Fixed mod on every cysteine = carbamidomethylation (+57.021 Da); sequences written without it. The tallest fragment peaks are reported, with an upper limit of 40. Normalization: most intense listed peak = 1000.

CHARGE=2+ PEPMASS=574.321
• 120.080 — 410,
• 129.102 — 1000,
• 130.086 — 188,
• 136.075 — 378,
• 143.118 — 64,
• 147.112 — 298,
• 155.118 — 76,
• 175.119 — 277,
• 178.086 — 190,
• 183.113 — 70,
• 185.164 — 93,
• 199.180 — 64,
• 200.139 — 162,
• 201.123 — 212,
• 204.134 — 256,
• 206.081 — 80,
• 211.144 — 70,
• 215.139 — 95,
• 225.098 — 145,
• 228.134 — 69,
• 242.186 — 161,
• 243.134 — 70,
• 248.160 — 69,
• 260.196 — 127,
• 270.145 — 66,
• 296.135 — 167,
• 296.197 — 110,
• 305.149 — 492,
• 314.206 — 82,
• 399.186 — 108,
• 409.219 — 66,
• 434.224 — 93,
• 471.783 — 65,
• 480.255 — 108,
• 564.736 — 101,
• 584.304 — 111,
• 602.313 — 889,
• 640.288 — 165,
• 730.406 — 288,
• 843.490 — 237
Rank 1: [Acetyl]-YVLKPATEGK, fairly confident, 90%
Mods: acetylation on the N-terminus; Chemical formula: C53H86N12O16; Calculated monoisotopic mass: 1146.6285 Da; Bonds covered: 7 of 9; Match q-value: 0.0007; Measured neutral mass: 1146.627 Da
Interpreted peaks: 129.102 y1-H2O; 130.086 y1-NH3; 136.075 imm Y; 147.112 y1; 178.086 a1; 204.134 y2; 206.081 b1; 242.186 LK internal; 270.145 PAT internal; 305.149 b2; 399.186 PATE internal; 434.224 y4; 471.783 y9++; 584.304 y6-H2O; 602.313 y6; 730.406 y7; 843.490 y8

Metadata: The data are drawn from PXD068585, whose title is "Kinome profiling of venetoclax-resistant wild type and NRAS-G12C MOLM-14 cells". Species of origin: Homo sapiens. Experimental condition: strain: MOLM-14; material: cells; genotype: NRAS G12C; extract: multiplexed kinase inhibitor bead enrichment. Proteins were subjected to digestion with trypsin. Spectra were recorded on Q Exactive HF using HCD fragmentation.